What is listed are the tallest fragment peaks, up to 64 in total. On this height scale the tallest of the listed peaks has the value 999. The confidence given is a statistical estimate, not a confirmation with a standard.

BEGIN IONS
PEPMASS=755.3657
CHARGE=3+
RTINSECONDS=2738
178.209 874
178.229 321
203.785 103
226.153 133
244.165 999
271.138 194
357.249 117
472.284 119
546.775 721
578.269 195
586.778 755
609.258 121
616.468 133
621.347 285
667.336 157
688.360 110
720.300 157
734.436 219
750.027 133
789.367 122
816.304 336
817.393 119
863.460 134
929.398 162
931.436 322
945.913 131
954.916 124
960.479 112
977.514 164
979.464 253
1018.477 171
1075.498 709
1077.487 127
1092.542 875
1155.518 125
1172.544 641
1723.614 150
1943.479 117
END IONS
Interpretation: IK[GG]QHLENDPGSNEDTDIPK, 0.99
Modified residues: a diglycine remnant of ubiquitin on K2; Molecular formula: C94H150N28O37; Precursor error: +1.6 ppm; Cleavages seen: 14 of 18; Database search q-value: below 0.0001; Taxon: Homo sapiens; Precursor neutral mass: 2263.075 Da; Order not shown by the fragments: I1-K2, Q3-H4, D14-T15, P18-K19
Marked peaks: 226.153: y2-H2O; 244.165: y2; 357.249: y3; 472.284: y4; 546.775: b8++; 578.269: y11-NH3++; 586.778: y11++; 621.347: b4; 667.336: b11++; 688.360: y6; 734.436: b5; 817.393: y7; 863.460: b6; 931.436: y8; 945.913: b16-NH3++; 954.916: y17++; 960.479: b7-NH3; 977.514: b7; 1018.477: y9; 1075.498: y10; 1092.542: b8; 1155.518: y11-NH3; 1172.544: y11

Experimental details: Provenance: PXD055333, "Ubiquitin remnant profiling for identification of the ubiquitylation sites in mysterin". Sample: Homo sapiens. Digestion protease: trypsin. Spectra were recorded on Orbitrap Fusion Lumos using HCD fragmentation.